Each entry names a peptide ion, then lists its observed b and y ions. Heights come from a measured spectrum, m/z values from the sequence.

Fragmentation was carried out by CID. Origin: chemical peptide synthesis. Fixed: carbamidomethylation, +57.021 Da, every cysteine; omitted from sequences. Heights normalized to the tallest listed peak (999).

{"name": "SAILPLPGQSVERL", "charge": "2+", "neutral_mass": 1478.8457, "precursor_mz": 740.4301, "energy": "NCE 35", "peaks": [[272.160,120,"b3"],[385.245,170,"b4"],[417.246,20,"y3"],[443.243,110,"y8(2+)"],[482.297,50,"b5"],[516.314,20,"y4"],[548.311,310,"y10(2+)"],[595.381,170,"b6"],[603.346,40,"y5"],[604.854,400,"y11(2+)"],[661.396,110,"y12(2+)"],[674.883,240,"b13(2+)"],[692.434,30,"b7"],[696.914,30,"y13(2+)"],[731.405,120,"y6"],[788.426,10,"y7"],[877.514,20,"b9"],[885.479,410,"y8"],[964.546,30,"b10"],[998.563,30,"y9"],[1063.615,20,"b11"],[1095.616,999,"y10"],[1208.700,50,"y11"]]}

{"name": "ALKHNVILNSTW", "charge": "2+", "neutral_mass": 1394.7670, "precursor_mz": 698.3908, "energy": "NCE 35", "peaks": [[205.097,80,"y1"],[306.145,260,"y2"],[313.223,40,"b3"],[332.200,10,"b6(2+)"],[388.742,30,"b7(2+)"],[393.177,100,"y3"],[445.285,80,"b8(2+)"],[450.282,70,"b4"],[502.306,170,"b9(2+)"],[507.220,190,"y4"],[542.283,60,"y9(2+)"],[545.822,160,"b10(2+)"],[564.325,190,"b5"],[596.346,949,"b11(2+)"],[606.330,340,"y10(2+)"],[620.304,480,"y5"],[663.394,909,"b6"],[733.388,280,"y6"],[776.478,999,"b7"],[832.456,120,"y7"],[889.562,949,"b8"],[946.499,100,"y8"],[1003.605,500,"b9"],[1083.558,250,"y9"],[1090.637,300,"b10"],[1191.684,90,"b11"],[1211.653,120,"y10"]]}

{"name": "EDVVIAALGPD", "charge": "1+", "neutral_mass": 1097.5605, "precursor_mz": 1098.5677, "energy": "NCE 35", "peaks": [[472.240,20,"y5"],[543.277,50,"y6"],[556.298,10,"b5"],[627.335,50,"b6"],[656.361,50,"y7"],[698.372,320,"b7"],[755.430,250,"y8"],[811.456,629,"b8"],[868.477,999,"b9"],[965.530,70,"b10"]]}

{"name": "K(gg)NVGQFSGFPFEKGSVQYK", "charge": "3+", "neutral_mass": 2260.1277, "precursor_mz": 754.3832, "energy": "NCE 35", "peaks": [[310.176,70,"y2"],[312.671,10,"y5(2+)"],[341.182,20,"y6(2+)"],[357.188,90,"b2"],[394.706,40,"b6(2+)"],[405.229,60,"y7(2+)"],[438.235,100,"y3"],[456.257,210,"b3"],[466.733,30,"b8(2+)"],[469.751,30,"y8(2+)"],[513.278,50,"b4"],[537.303,50,"y4"],[540.267,20,"b9(2+)"],[543.285,50,"y9(2+)"],[591.811,829,"y10(2+)"],[624.335,130,"y5"],[641.337,150,"b5"],[662.328,130,"b11(2+)"],[665.346,130,"y11(2+)"],[681.357,400,"y6"],[693.856,150,"y12(2+)"],[726.849,330,"b12(2+)"],[737.372,400,"y13(2+)"],[788.405,90,"b6"],[790.896,60,"b13(2+)"],[809.452,160,"y7"],[810.906,410,"y14(2+)"],[819.407,30,"b14(2+)"],[862.923,50,"b15(2+)"],[874.936,100,"y15(2+)"],[875.437,140,"b7"],[903.446,999,"y16(2+)"],[912.457,40,"b16(2+)"],[932.458,90,"b8"],[938.494,110,"y8"],[952.981,719,"y17(2+)"],[976.487,130,"b17(2+)"],[1010.002,210,"y18(2+)"],[1058.018,70,"b18(2+)"],[1079.527,220,"b9"],[1085.563,70,"y9"],[1182.615,330,"y10"],[1323.648,20,"b11"],[1329.684,20,"y11"],[1386.705,20,"y12"],[1452.691,40,"b12"],[1473.737,20,"y13"]]}

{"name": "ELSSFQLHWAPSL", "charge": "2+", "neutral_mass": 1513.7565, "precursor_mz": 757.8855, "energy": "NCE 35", "peaks": [[316.187,490,"y3"],[387.224,30,"y4"],[471.738,70,"b8(2+)"],[564.266,10,"b5"],[564.777,10,"b9(2+)"],[573.303,30,"y5"],[593.306,10,"y10(2+)"],[600.296,30,"b10(2+)"],[636.822,60,"y11(2+)"],[648.822,70,"b11(2+)"],[692.325,260,"b6"],[710.362,60,"y6"],[805.409,20,"b7"],[823.446,30,"y7"],[942.468,30,"b8"],[951.505,60,"y8"],[1098.573,20,"y9"],[1128.547,40,"b9"],[1185.605,30,"y10"],[1199.584,999,"b10"],[1272.637,30,"y11"]]}

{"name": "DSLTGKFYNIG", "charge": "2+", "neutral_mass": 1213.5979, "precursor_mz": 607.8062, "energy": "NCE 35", "peaks": [[189.123,30,"y2"],[303.166,40,"y3"],[316.150,20,"b3"],[371.200,20,"y6(2+)"],[399.711,60,"y7(2+)"],[417.198,100,"b4"],[456.727,20,"b8(2+)"],[466.230,40,"y4"],[474.219,40,"b5"],[506.777,70,"y9(2+)"],[513.748,460,"b9(2+)"],[550.293,70,"y10(2+)"],[570.290,999,"b10(2+)"],[741.393,50,"y6"],[749.383,60,"b7"],[798.414,170,"y7"],[899.462,120,"y8"],[912.446,140,"b8"],[1012.546,30,"y9"],[1026.489,470,"b9"]]}

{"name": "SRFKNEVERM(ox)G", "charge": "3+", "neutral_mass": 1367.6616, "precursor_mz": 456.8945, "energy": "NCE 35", "peaks": [[244.140,250,"b2"],[317.177,250,"b5(2+)"],[379.176,375,"y3"],[381.698,250,"b6(2+)"],[425.690,125,"y7(2+)"],[431.233,624,"b7(2+)"],[508.218,999,"y4"],[519.304,624,"b4"],[607.287,624,"y5"],[736.329,250,"y6"]]}

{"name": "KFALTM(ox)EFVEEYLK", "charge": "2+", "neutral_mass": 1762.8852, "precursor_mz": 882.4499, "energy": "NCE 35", "peaks": [[423.260,300,"y3"],[460.292,300,"b4"],[552.303,500,"y4"],[561.340,100,"b5"],[671.323,200,"b11(2+)"],[681.345,599,"y5"],[708.375,100,"b6"],[709.350,200,"y11(2+)"],[744.868,100,"y12(2+)"],[752.855,200,"b12(2+)"],[780.414,400,"y6"],[809.397,300,"b13(2+)"],[818.402,899,"y13(2+)"],[837.417,400,"b7"],[927.482,500,"y7"],[984.486,200,"b8"],[1056.525,599,"y8"],[1083.554,500,"b9"],[1203.560,599,"y9"],[1212.597,500,"b10"],[1304.608,999,"y10"],[1341.640,599,"b11"],[1417.692,400,"y11"],[1488.729,599,"y12"],[1504.703,400,"b12"],[1617.787,400,"b13"],[1635.797,300,"y13"]]}

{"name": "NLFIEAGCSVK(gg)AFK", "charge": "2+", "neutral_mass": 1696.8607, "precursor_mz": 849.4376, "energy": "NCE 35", "peaks": [[294.181,70,"y2"],[365.218,170,"y3"],[375.203,569,"b3"],[488.287,150,"b4"],[505.758,20,"y8(2+)"],[541.277,30,"y9(2+)"],[605.798,70,"y10(2+)"],[607.356,300,"y4"],[617.329,130,"b5"],[662.340,140,"y11(2+)"],[667.332,30,"b11(2+)"],[688.366,180,"b6"],[702.851,40,"b12(2+)"],[706.425,100,"y5"],[735.874,649,"y12(2+)"],[745.388,60,"b7"],[776.385,30,"b13(2+)"],[792.416,330,"y13(2+)"],[793.457,290,"y6"],[905.419,80,"b8"],[953.487,250,"y7"],[992.451,60,"b9"],[1010.509,999,"y8"],[1081.546,679,"y9"],[1091.519,80,"b10"],[1210.589,829,"y10"],[1323.673,410,"y11"],[1333.657,210,"b11"],[1404.694,120,"b12"],[1470.741,80,"y12"],[1551.762,130,"b13"]]}